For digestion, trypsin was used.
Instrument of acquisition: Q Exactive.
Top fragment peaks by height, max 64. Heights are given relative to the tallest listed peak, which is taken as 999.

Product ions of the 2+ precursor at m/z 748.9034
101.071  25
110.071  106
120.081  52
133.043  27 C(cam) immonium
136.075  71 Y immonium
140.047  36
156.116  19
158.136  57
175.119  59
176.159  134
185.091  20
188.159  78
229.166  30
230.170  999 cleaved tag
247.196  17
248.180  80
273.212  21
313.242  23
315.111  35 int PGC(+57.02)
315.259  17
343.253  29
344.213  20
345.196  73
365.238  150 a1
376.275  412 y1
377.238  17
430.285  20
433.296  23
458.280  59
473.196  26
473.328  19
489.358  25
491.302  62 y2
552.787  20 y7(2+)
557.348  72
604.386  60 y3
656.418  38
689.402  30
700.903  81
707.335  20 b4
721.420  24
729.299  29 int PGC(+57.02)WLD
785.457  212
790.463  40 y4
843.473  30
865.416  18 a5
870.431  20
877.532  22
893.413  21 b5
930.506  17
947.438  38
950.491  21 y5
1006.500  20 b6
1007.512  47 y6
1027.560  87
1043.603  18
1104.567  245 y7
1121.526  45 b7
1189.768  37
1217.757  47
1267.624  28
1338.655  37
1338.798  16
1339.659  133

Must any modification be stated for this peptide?
Yes, it carries a TMT 6/10/11-plex tag on the N-terminus, carbamidomethylation on C4 and a TMT 6/10/11-plex tag on K8.

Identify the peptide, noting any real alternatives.
(+229.16)-YPGC(+57.02)WLDK(+229.16), 99%